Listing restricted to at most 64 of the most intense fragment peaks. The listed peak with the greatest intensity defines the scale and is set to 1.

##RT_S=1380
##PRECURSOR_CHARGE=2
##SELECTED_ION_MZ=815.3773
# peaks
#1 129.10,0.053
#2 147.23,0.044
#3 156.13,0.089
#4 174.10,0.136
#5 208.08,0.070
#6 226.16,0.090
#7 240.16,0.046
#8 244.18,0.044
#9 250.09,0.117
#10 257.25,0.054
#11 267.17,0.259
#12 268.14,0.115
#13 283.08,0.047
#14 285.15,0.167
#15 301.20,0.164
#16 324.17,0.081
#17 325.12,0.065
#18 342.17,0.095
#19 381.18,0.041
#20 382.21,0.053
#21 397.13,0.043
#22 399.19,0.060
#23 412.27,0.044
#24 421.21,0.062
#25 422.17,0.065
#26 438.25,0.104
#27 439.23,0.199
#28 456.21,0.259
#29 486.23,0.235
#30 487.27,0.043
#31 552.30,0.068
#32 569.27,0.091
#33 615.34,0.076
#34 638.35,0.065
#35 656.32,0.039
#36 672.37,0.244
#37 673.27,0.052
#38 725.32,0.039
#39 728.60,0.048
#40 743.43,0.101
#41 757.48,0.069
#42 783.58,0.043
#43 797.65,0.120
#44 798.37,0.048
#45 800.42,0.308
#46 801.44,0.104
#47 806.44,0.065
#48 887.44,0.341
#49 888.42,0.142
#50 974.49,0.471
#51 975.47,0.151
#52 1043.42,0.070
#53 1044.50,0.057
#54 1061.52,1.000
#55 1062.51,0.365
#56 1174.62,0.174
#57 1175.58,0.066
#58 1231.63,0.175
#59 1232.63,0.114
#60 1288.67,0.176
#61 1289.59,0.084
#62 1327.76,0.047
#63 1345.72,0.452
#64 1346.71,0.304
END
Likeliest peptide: no peptide assigned

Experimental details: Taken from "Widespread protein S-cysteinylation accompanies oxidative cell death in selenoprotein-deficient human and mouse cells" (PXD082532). The study's record names Homo sapiens and Mus musculus. Sample conditions: extract: in-gel tryptic digest. Digestion of the proteins employed trypsin. MS/MS on Orbitrap Fusion Lumos, fragmentation by HCD. Low-resolution MS/MS; allow 0.5 m/z on fragment masses.